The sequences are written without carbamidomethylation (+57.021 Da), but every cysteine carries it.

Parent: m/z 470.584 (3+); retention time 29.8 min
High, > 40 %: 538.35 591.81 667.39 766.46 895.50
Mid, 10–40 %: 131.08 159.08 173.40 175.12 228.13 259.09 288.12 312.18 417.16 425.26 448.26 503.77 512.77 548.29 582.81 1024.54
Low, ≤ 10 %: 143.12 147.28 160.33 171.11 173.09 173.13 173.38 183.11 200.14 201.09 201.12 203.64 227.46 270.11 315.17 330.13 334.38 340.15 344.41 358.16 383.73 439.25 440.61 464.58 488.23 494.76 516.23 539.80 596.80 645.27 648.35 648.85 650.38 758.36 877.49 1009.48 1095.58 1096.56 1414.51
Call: GGISAEEVELLHR - confident, 99%
Modifications: none | Share of listed intensity explained: 88% | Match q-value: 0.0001 | Observed mass: 1408.730 Da | Order taken from the database: none
Annotation:
131.08	internal SA-CO
143.12	internal GI-CO
159.08	internal SA
171.11	internal GI
173.09	internal AE-CO
173.13	internal IS-CO
175.12	y1
183.11	internal IS-H2O
200.14	a3
201.09	internal AE
201.12	internal IS
228.13	b3
259.09	internal EE
270.11	internal SAE-H2O
288.12	internal SAE
312.18	y2
315.17	b4
330.13	internal AEE
340.15	internal EEV-H2O
358.16	internal EEV
383.73	y6^2
417.16	internal SAEE
425.26	y3
439.25	y7-H2O^2
448.26	y7^2
464.58	parent-H2O^3
503.77	y8-H2O^2
512.77	y8^2
538.35	y4
548.29	y9^2
582.81	y10-H2O^2
591.81	y10^2
648.35	y11^2
667.39	y5
766.46	y6
877.49	y7-H2O
895.50	y7
1024.54	y8
1095.58	y9

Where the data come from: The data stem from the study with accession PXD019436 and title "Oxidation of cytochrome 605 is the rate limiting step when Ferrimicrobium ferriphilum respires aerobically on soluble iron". Derived from Ferrimicrobium acidiphilum DSM 19497. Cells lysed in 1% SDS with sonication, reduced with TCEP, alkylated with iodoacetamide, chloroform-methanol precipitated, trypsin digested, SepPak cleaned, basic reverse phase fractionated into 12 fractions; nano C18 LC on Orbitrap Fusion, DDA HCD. The proteins underwent trypsin digestion. Instrument: Orbitrap Fusion (fragmentation by HCD).